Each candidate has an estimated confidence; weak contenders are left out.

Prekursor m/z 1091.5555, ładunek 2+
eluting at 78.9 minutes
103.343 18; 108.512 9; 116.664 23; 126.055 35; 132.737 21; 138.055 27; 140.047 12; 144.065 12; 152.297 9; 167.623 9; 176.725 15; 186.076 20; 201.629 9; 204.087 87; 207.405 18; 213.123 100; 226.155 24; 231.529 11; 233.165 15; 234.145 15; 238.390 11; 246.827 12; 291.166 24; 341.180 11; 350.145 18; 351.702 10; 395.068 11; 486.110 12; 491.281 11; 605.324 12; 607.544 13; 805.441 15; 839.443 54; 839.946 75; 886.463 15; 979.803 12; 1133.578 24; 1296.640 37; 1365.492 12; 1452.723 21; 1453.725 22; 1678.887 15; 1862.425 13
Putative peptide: FLDDPKGIYGAAETVNSIGSK
ID confidence: good
Modifications: none; Molecular formula: C97H152N24O33; Calculated mass: 2181.0954 Da; Precursor mass error: +0.5 ppm; Explained intensity: 18%; Residues whose order the peaks leave open: F1-I8, G10-E13, T14-V15, S17-I18, S20-K21
Peak annotations:
- a2, 233.165
- y2, 234.145
- y3, 291.166
- y5, 491.281
- y6, 605.324
- y8, 805.441
- b8, 886.463
- y12, 1133.578
- y13, 1296.640

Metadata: The digest was prepared with trypsin. Acquisition instrument: Q Exactive HF.